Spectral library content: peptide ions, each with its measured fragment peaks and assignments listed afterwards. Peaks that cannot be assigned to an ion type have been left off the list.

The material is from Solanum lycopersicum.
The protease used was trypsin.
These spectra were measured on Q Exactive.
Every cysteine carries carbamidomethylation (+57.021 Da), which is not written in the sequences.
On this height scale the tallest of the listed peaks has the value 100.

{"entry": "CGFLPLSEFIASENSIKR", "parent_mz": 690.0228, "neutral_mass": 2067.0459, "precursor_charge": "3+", "peakList": [[120.081, 67, "imm. F"], [133.043, 9, "a(1)"], [175.119, 12, "y(1)"], [190.066, 7, "a(2)"], [218.059, 36, "b(2)"], [298.176, 6, "int. PLS"], [337.134, 11, "a(3)"], [365.128, 100, "b(3)"], [427.218, 11, "int. PLSE"], [617.368, 7, "y(5)"], [795.934, 13, "y(14)^2+"], [796.429, 23, "y(14)^2+ 13C"], [833.451, 29, "y(7)"], [904.485, 67, "y(8)"], [1017.568, 26, "y(9)"], [1164.639, 10, "y(10)"], [1380.710, 20, "y(12)"], [1381.710, 22, "y(12) 13C"]]}
Estimated confidence: near certain

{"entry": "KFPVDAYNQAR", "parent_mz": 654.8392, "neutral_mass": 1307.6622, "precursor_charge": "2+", "peakList": [[120.080, 12, "imm. F"], [136.076, 9, "imm. Y"], [169.134, 35, "int. PV-CO"], [175.119, 15, "y(1)"], [197.129, 9, "int. PV"], [312.155, 9, "int. PVD"], [517.258, 8, "y(9)^2+"], [517.763, 8, "y(9)^2+ 13C"], [722.352, 13, "y(6)"], [837.381, 51, "y(7)"], [936.451, 13, "y(8)"], [1033.508, 100, "y(9)"], [1180.577, 9, "y(10)"]]}
Estimated confidence: near certain

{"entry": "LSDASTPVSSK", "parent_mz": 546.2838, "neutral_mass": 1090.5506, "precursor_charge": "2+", "peakList": [[129.102, 70, "y(1)-H2O"], [147.113, 35, "y(1)"], [173.129, 58, "a(2)"], [201.123, 33, "b(2)"], [316.151, 19, "b(3)"], [321.177, 35, "y(3)"], [517.300, 100, "y(5)"], [705.380, 31, "y(7)"], [776.413, 26, "y(8)"], [891.446, 52, "y(9)"], [978.478, 54, "y(10)"]]}
Estimated confidence: near certain